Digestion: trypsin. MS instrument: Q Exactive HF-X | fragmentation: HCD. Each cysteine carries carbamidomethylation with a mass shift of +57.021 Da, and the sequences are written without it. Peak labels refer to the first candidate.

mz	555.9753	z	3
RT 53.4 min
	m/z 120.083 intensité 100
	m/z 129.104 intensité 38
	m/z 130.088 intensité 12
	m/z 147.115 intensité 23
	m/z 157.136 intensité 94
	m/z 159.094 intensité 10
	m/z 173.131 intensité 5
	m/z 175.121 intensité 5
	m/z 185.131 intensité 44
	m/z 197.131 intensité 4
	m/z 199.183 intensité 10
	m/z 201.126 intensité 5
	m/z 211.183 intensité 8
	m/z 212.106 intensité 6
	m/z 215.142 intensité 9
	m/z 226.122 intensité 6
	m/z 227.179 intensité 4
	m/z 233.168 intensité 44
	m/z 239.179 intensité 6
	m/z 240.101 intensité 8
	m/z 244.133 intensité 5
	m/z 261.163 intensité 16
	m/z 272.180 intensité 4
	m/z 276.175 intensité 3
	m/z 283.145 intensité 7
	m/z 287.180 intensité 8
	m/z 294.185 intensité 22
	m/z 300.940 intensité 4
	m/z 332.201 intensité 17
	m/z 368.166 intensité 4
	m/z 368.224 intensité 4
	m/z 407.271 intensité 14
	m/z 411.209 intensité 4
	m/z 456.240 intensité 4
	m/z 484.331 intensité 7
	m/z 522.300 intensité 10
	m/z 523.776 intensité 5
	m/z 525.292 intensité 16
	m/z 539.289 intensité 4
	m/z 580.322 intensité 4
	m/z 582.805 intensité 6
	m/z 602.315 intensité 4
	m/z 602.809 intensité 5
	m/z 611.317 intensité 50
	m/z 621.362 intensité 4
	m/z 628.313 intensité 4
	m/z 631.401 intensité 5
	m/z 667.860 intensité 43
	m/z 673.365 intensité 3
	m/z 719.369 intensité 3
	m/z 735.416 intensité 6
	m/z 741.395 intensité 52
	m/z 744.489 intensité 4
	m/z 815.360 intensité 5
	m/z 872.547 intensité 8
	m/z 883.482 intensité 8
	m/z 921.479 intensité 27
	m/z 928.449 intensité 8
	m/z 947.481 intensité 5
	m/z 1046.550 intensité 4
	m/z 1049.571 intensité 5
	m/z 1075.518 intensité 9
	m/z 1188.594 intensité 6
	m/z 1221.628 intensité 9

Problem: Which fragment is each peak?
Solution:
immonium F	120.083
a2+	157.136
y13++	741.395
y11++	611.317
int(LF-CO)	233.168
b2+	185.131
y12++	667.860
y1-H2O+	129.104
y8+	921.479
y1+	147.115
y2+	294.185
b3+	332.201
y9++	525.292
int(LF)	261.163
y3+	407.271
y1-NH3+	130.088
y4+	522.300
y11+	1221.628
y6+	735.416
y10++	582.805
y9+	1049.571
int(DK)	244.133
y11-NH3++	602.809
y11-H2O++	602.315
y2-H2O+	276.175

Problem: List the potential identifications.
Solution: ALFLGDKGENVDLFK
Reliability: secure, 99%

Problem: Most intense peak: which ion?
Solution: Identity of m/z 120.083: immonium F - the immonium ion of phenylalanine.

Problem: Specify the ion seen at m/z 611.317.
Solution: That's y11++ at m/z 611.317, in other words the last 11 residues (GDKGENVDLFK), charge 2+.

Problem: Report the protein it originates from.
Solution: Tyrosine decarboxylase (tdc, A0AAW8R8H0, Carnobacterium divergens), residues 14 to 28; number of other genes with the same peptide: 1.

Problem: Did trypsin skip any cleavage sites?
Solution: 1 skipped, after K7.